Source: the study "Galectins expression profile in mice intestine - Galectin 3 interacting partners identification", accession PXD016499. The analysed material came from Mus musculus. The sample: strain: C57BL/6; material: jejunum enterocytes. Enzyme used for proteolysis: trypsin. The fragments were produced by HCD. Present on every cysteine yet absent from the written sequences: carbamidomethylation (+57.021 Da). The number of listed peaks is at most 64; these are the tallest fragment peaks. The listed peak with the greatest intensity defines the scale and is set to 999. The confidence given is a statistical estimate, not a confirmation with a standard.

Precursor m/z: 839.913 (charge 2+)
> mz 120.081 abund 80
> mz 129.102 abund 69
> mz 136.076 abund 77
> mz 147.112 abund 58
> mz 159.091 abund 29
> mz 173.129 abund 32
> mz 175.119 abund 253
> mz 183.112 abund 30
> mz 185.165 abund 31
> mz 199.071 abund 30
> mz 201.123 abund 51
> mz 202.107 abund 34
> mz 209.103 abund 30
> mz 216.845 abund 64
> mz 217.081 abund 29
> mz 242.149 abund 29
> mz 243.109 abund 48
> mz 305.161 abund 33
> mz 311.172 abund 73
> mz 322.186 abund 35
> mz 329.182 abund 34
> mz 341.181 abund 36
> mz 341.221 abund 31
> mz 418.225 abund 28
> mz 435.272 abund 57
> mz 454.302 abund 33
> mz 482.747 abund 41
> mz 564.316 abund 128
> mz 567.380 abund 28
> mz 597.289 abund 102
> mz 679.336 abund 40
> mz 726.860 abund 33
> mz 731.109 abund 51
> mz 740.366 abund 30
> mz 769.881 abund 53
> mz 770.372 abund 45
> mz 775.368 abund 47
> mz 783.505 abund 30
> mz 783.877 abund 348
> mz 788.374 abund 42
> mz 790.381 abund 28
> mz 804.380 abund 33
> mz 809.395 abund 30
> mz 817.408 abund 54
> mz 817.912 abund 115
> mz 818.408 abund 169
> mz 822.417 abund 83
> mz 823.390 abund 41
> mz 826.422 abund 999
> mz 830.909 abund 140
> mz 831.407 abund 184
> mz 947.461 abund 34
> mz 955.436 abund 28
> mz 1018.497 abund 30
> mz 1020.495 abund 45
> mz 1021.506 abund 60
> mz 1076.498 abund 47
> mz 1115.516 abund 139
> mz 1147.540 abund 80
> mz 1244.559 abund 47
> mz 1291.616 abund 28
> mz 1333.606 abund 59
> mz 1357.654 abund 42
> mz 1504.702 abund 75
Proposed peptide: VTQWAEERDELFR (confidence 99%)
Mods: none
Elemental formula: C74H111N21O24
Calculated mass: 1677.8111 Da
Matched intensity: 40%
Backbone bonds with an ion: 10 of 12
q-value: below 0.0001
From protein: Kinesin-like protein KIF13A (Kif13a, Q9EQW7)
Position in protein: 660-672
Species: Mus musculus
Measured neutral mass: 1677.811 Da
Explained peaks:
ion	m/z
imm. F	120.08
imm. W	159.09
a2	173.13
y1	175.12
b2-H2O	183.11
b2	201.12
y2-NH3	305.16
b3-H2O	311.17
y2	322.19
b3	329.18
y6++	418.23
y3	435.27
y7++	482.75
y4	564.32
y5	679.34
y12++	790.38
y6-NH3	818.41
prec-H2O++	830.91
prec-NH3++	831.41
y7-NH3	947.46
y8-NH3	1076.50
b9	1115.52
y9-NH3	1147.54
b10	1244.56
y10-NH3	1333.61
b11	1357.65
b12	1504.70